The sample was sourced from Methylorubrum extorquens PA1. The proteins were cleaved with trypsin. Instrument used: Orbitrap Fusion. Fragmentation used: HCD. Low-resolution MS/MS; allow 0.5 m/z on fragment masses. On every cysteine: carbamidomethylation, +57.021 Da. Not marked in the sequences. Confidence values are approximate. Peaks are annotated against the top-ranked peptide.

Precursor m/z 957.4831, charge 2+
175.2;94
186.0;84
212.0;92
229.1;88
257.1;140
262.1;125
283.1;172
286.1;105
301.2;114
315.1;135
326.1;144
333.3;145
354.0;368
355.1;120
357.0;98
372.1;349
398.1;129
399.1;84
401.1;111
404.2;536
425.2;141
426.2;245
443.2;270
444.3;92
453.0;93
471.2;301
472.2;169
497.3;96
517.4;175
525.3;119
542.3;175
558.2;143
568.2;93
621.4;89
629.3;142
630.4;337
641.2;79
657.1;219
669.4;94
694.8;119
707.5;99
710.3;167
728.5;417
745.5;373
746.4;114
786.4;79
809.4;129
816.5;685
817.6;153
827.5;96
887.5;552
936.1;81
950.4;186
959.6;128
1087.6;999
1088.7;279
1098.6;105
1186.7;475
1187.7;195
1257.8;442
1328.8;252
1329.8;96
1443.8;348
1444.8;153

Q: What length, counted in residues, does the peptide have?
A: 21 residues in total.

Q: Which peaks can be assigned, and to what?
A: 175.2 y1, 186.0 b3, 229.1 a4, 257.1 b4, 262.1 y2, 333.3 y3, 372.1 b5, 404.2 y4, 443.2 a6, 471.2 b6, 517.4 y5, 568.2 b7-18, 629.3 a8 or y13^2, 630.4 y6, 710.3 b9-18, 728.5 b9, 745.5 y7, 746.4 y7 iso1, 809.4 b10-18, 816.5 y8, 817.6 y8 iso1, 827.5 b10, 887.5 y9, 1087.6 y11, 1088.7 y11 iso1, 1098.6 b13, 1186.7 y12, 1187.7 y12 iso1, 1257.8 y13, 1328.8 y14, 1329.8 y14 iso1, 1443.8 y15, 1444.8 y15 iso1

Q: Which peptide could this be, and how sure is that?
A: GGAADVDAAVEAAADLLAASR, probability 99%

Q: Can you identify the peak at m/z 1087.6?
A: m/z 1087.6 = y11; the last 11 residues (EAAADLLAASR), charge 1+.

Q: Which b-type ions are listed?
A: b3, b4, b5, b6, b9, b10 and b13.

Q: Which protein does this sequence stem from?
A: Tungsten-containing formylmethanofuran dehydrogenase, subunit B (Mext_1827, A0ABF7PFG9), residues 7 to 27.

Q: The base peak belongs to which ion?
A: m/z 1087.6: y11, the last 11 residues (EAAADLLAASR), charge 1+.